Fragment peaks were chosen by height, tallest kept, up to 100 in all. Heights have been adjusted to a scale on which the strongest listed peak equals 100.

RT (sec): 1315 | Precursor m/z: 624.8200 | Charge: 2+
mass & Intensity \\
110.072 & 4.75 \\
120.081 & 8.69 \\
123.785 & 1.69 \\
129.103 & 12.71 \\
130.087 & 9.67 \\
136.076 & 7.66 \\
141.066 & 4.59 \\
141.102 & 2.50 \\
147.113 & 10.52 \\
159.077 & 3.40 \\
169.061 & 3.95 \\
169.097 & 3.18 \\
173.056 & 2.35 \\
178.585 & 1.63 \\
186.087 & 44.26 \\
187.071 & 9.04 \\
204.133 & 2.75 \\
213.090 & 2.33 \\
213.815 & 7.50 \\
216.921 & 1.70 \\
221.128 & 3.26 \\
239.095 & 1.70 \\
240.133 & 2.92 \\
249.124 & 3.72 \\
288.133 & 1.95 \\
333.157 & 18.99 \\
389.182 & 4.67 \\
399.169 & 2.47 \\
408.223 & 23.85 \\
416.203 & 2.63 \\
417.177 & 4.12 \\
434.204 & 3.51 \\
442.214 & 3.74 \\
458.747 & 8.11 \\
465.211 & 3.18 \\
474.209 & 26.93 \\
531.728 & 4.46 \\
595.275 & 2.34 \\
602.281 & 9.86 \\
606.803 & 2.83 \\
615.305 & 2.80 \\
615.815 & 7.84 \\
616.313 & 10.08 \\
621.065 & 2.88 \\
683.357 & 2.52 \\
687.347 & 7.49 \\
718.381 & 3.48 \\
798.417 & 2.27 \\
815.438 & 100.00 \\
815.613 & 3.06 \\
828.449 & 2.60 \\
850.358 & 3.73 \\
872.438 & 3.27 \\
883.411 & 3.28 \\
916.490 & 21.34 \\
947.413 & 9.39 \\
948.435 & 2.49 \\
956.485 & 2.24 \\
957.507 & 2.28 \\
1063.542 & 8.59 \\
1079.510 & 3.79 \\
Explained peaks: y1 at 147.113, y2 at 204.133, y6 at 718.381, y7 at 815.438, y7++ at 408.223, y8 at 916.490, y8++ at 458.747, y9 at 1063.542, b2 at 186.087, b3 at 333.157, b4 at 434.204, y1-H2O at 129.103, y1-NH3 at 130.087, y7-NH3 at 798.417, b2-NH3 at 169.061, b4-NH3 at 417.177, precursor-H2O++ at 615.815, precursor-NH3++ at 616.313, FT-CO internal at 221.128, FT internal at 249.124, imm(F) at 120.081
Top candidate: ANFTPQETRGK [confident]
Modifications: none
Chemical formula: C53H85N17O18
Calculated mass: 1247.6258 Da
Error: -0.3 ppm
Matched intensity: 64%
Bonds covered: 6 of 10
Residues whose order the peaks leave open: A1-N2, Q6-R9

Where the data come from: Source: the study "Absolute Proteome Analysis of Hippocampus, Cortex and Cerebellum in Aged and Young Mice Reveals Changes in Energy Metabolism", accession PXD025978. The sample material stems from Mus musculus. Sample conditions: strain: C57BL/10J; extract: SDS lysate, MED FASP LysC and trypsin digest. Proteolysis: trypsin. Fragmentation by HCD; spectra measured on Q Exactive HF.